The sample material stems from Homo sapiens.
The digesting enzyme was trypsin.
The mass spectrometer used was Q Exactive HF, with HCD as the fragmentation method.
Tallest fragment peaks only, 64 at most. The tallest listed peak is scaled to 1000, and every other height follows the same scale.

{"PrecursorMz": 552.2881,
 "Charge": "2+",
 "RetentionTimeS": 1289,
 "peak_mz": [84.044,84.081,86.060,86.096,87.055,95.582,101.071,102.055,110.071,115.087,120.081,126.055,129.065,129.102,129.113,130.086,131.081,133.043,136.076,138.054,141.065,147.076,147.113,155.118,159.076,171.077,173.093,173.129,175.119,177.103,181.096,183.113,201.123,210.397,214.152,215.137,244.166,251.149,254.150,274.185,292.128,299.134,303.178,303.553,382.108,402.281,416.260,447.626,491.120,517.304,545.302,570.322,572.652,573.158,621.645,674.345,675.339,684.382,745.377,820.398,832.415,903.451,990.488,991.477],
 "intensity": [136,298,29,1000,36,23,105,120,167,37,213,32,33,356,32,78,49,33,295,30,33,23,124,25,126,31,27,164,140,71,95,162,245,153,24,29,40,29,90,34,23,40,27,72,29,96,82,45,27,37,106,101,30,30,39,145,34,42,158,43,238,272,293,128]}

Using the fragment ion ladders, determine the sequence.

Precursor m/z 552.2881, charge 2+, neutral mass 1102.562 Da.

Reading from the C-terminal end, the y series starts at water plus a proton (19.018):
y1 147.076: +128.058 = Q
y2 303.178: +156.102 = R
y3 416.260: +113.082 = L/I
y4 545.302: +129.042 = E
y5 674.345: +129.043 = E
y6 745.377: +71.032 = A
y7 832.415: +87.038 = S
y8 903.451: +71.036 = A
y9 990.488: +87.037 = S
Between the last y ion and the whole peptide (MH+): 113.08 = L/I

ISASAEELRQ matches; calculated mass 1102.562 Da. The steps do not tell L from I, so the letters chosen there are not shown by the ladders.

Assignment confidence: high
Fragment ions: 84.044 [Imm-E-H2O], 86.096 [Imm-L/I], 101.071 [Imm-Q], 102.055 [Imm-E], 129.065 [y1-H2O+], 129.113 [Imm-R], 131.081 [int(SA-CO)], 141.065 [int(SA-H2O)], 147.076 [y1+], 159.076 [int(SA)], 173.129 [a2+], 183.113 [b2-H2O+], 201.123 [b2+], 244.166 [a3+], 254.150 [b3-H2O+], 303.178 [y2+], 416.260 [y3+], 545.302 [y4+], 674.345 [y5+], 745.377 [y6+], 832.415 [y7+], 903.451 [y8+], 990.488 [y9+]